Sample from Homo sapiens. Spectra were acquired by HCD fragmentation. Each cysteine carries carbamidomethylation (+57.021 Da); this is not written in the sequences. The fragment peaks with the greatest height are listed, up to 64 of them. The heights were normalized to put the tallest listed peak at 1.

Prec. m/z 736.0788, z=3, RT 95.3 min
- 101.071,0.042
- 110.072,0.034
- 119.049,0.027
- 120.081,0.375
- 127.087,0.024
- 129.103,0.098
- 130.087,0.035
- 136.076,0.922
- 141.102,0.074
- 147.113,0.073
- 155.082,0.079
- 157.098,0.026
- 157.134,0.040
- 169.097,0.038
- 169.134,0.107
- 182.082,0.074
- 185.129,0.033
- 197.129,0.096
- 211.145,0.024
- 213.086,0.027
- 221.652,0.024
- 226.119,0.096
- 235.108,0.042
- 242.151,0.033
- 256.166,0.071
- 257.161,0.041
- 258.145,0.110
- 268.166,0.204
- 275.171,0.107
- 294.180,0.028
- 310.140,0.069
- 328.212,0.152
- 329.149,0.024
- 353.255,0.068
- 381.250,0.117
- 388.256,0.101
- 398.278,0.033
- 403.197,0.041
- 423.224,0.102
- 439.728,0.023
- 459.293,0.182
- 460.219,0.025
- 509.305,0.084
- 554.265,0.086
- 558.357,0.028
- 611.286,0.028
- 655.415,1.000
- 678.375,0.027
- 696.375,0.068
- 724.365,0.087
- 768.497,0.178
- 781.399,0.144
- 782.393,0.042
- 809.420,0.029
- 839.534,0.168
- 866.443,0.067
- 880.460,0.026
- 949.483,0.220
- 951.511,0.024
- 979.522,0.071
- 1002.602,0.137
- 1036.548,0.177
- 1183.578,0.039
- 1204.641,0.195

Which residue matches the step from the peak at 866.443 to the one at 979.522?
The gap equals 113.079 and corresponds to leucine or isoleucine (L/I), which has a residue mass of 113.084.

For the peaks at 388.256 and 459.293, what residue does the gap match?
They sit 71.037 apart, and that matches alanine (A) (residue mass 71.037).

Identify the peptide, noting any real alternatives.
{"VGVPPDIMGIGPAYAIPVALQK": "confident, 99%"}

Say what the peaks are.
y1 at 147.113; y2 at 275.171; y3 at 388.256; y4 at 459.293; y5 at 558.357; y6 at 655.415; y6^2+ at 328.212; y7 at 768.497; y8 at 839.534; y9 at 1002.602; b2 at 157.098; b3 at 256.166; b7 at 678.375; b8 at 809.420; b9 at 866.443; b10 at 979.522; b11 at 1036.548; b13 at 1204.641; y1-17 at 130.087; y2-18 at 257.161; y2-17 at 258.145; a2 at 129.103; GP-28 internal at 127.087; PA-28 internal at 141.102; GP internal at 155.082; AI-28 internal at 157.134; PA internal at 169.097; VP-28 internal at 169.134; AI internal at 185.129; VP internal at 197.129; IP internal at 211.145; PD internal at 213.086; GPA internal at 226.119; AY internal at 235.108; LQ internal at 242.151; IGP internal at 268.166; VPP internal at 294.180; PPD internal at 310.140; AIPV internal at 381.250; PAYA internal at 403.197; PPDI internal at 423.224; PVALQ internal at 509.305; PPDIM internal at 554.265; PPDIMG internal at 611.286; immonium Q at 101.071; immonium Y at 136.076

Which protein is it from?
3-ketoacyl-CoA thiolase, peroxisomal (ACAA1, P09110), residues 310 to 331.

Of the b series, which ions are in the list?
b2, b3, b7, b8, b9, b10, b11 and b13.

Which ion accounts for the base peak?
The peak at m/z 655.415 is y6: the last 6 residues (PVALQK), charge 1+.